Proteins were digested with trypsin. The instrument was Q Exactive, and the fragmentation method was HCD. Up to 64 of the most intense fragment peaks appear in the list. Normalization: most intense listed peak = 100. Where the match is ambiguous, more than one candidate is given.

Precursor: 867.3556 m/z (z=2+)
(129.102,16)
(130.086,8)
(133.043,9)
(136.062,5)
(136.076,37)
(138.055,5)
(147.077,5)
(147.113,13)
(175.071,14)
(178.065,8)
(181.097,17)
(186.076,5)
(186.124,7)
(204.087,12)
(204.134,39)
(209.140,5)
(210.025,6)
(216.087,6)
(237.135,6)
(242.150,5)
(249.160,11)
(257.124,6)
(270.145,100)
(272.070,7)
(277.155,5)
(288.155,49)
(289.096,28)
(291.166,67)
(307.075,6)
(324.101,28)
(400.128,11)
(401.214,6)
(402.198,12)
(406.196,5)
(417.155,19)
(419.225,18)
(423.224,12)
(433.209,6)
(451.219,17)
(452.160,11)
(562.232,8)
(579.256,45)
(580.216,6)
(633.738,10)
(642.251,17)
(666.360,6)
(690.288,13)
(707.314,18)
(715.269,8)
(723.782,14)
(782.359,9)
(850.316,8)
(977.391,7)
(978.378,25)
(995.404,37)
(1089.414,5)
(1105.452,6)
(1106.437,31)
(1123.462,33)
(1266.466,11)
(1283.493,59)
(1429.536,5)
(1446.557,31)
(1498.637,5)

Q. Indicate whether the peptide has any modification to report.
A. Affirmative: carbamidomethylation on C5, carbamidomethylation on C8 and carbamidomethylation on C10.

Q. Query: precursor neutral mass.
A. Mass (neutral) 1732.697 Da, computed as (m/z − 1.00728) × 2.

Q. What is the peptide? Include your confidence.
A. SSIYC[Carbamidomethyl]QQC[Carbamidomethyl]QC[Carbamidomethyl]QSGK (99%)

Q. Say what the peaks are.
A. 129.102 y1-H2O, 130.086 y1-NH3, 133.043 Imm-C(cam), 136.076 Imm-Y, 147.077 a2, 147.113 y1, 175.071 b2, 186.124 y2-H2O, 204.134 y2, 249.160 int IY-CO, 257.124 int QQ, 270.145 b3-H2O, 277.155 int IY, 288.155 b3, 289.096 int C[Carbamidomethyl]Q, 291.166 y3, 324.101 int YC[Carbamidomethyl], 401.214 y4-H2O, 402.198 y4-NH3, 417.155 int C[Carbamidomethyl]QQ, 419.225 y4, 423.224 a4, 433.209 b4-H2O, 451.219 b4, 452.160 int YC[Carbamidomethyl]Q, 562.232 y9++, 579.256 y5, 580.216 int YC[Carbamidomethyl]QQ, 633.738 y10-NH3++, 642.251 y10++, 690.288 y6-NH3, 707.314 y6, 715.269 y11-NH3++, 723.782 y11++, 850.316 y7-NH3, 977.391 y8-H2O, 978.378 y8-NH3, 995.404 y8, 1105.452 y9-H2O, 1106.437 y9-NH3, 1123.462 y9, 1266.466 y10-NH3, 1283.493 y10, 1429.536 y11-NH3, 1446.557 y11

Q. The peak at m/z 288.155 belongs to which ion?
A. Assignment for m/z 288.155: b3, i.e. the first 3 residues (SSI), charge 1+.